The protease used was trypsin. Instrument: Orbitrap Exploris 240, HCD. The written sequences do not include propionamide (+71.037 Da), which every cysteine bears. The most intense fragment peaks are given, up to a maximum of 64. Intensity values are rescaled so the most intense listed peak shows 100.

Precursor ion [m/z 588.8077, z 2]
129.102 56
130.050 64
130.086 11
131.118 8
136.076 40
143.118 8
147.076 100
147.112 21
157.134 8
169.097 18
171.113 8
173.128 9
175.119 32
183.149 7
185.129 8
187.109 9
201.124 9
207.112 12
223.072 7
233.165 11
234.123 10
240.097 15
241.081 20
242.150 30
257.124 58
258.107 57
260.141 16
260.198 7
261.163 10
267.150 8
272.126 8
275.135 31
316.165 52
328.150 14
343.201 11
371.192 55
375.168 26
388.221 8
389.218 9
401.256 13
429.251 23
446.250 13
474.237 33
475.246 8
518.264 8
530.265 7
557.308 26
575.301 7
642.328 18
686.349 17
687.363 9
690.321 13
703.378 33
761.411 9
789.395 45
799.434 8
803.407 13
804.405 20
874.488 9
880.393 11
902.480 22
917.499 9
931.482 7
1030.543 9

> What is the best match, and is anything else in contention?
MKDVPAFLQQ (prob. 0.99)

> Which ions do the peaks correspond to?
y1 147.076
y1-NH3 130.050
y2-H2O 257.124
y2-NH3 258.107
y3-NH3 371.192
internal-PAF 316.165
b7 789.395
b4 474.237
y6 703.378
y2 275.135
internal-LQ 242.150
b3 375.168
internal-PAFLQ 557.308
internal-PAFL 429.251
b8 902.480
internal-PA 169.097
b6 642.328
y6-NH3 686.349
b2 260.141
a8 874.488
b9 1030.543
internal-FLQ 389.218
y3 388.221
y4-NH3 518.264

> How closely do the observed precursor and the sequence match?
The error is 0.0 ppm, given a calculated m/z of 588.8077.